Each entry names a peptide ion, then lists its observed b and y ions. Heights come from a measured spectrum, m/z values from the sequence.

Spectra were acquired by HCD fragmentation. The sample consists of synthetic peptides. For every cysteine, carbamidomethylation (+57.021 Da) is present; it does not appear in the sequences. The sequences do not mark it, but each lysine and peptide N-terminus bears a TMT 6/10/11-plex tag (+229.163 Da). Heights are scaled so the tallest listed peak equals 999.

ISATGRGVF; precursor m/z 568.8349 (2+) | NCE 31
794.4155 -> I=999 y8
408.2505 -> I=689 b6^2
486.2954 -> I=559 b8^2
343.2543 -> I=500 b1
166.0863 -> I=270 y1
436.7612 -> I=230 b7^2
602.3711 -> I=230 b4
501.3234 -> I=190 b3
659.3926 -> I=170 b5
707.3835 -> I=160 y7
430.2863 -> I=150 b2
636.3464 -> I=100 y6
265.1547 -> I=60 y2
535.2987 -> I=60 y5
478.2773 -> I=40 y4
971.5836 -> I=10 b8

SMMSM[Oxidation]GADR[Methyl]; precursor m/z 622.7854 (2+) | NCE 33
189.1346 -> I=999 y1
1056.4362 -> I=170 b8
317.2022 -> I=160 b1
666.3152 -> I=70 b4
579.2832 -> I=60 b3
448.2427 -> I=50 b2
432.2201 -> I=40 y4
813.3506 -> I=30 b5
870.3721 -> I=30 b6
941.4092 -> I=30 b7
304.1616 -> I=20 y2
928.3685 -> I=20 y8

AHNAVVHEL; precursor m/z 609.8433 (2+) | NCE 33
821.4831 -> I=999 b6
479.7747 -> I=729 b7^2
544.2960 -> I=729 b8^2
398.2034 -> I=709 y3
722.4147 -> I=659 b5
361.7110 -> I=460 b5^2
312.1768 -> I=410 b4^2
623.3463 -> I=320 b4
411.2452 -> I=270 b6^2
497.2718 -> I=130 y4
552.3091 -> I=90 b3
438.2662 -> I=80 b2
301.2073 -> I=50 b1
261.1445 -> I=30 y2
596.3402 -> I=30 y5
667.3774 -> I=20 y6
958.5420 -> I=20 b7
781.4203 -> I=10 y7
918.4792 -> I=10 y8

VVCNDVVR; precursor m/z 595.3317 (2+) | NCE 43
175.1190 -> I=999 y1
817.4075 -> I=559 b5
373.2558 -> I=490 y3
329.2386 -> I=480 b1
428.3070 -> I=350 b2
588.3377 -> I=130 b3
861.4247 -> I=110 y7
274.1874 -> I=90 y2
702.3806 -> I=70 b4
488.2827 -> I=60 y4
762.3563 -> I=60 y6
916.4760 -> I=60 b6
602.3256 -> I=40 y5

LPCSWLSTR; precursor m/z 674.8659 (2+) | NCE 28
343.2543 -> I=999 b1
1006.4775 -> I=450 y8
175.1190 -> I=80 y1
503.7424 -> I=60 y8^2
986.5331 -> I=50 b6
873.4490 -> I=40 b5
687.3697 -> I=30 b4
363.1987 -> I=20 y3
749.3940 -> I=20 y6
1174.6128 -> I=20 b8
276.1666 -> I=10 y2
476.2827 -> I=10 y4
600.3377 -> I=10 b3
662.3621 -> I=10 y5
909.4247 -> I=10 y7
1073.5651 -> I=10 b7